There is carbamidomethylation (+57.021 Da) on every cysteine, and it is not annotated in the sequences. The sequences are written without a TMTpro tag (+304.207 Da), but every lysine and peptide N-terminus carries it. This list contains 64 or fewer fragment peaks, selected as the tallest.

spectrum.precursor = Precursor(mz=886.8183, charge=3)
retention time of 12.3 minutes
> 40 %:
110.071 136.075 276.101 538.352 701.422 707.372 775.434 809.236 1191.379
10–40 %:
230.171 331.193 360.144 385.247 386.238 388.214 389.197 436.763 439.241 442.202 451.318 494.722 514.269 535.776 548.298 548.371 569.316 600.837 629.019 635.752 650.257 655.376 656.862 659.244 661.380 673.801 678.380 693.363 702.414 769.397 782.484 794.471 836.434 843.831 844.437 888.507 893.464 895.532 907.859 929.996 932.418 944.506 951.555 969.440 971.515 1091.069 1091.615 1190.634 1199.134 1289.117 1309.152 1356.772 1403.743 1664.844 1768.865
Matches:
1. GADLNLVDSLGYNALHYSK - 99%
Cleavages seen: 9 of 18
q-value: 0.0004
Species: Homo sapiens
Neutral mass: 2657.433 Da
Assigned peaks: b5 (775.434), Imm-Y (136.075), y2 (538.352), y3 (701.422), Imm-H (110.071), y12(2+) (836.434), y1 (451.318), b4 (661.380), b3 (548.298), b6 (888.507), y5 (951.555)

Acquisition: Sample species: Homo sapiens. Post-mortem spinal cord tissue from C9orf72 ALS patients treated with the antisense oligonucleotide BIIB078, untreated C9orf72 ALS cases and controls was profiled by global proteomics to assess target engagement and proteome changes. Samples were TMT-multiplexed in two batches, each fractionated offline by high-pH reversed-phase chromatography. Recorded for this sample: run type: fraction series; material: spinal cord tissue; extract: high-pH reversed-phase peptide fraction; fraction: 05. Digested with trypsin. The mass spectrometer used was Orbitrap Astral, with HCD as the fragmentation method.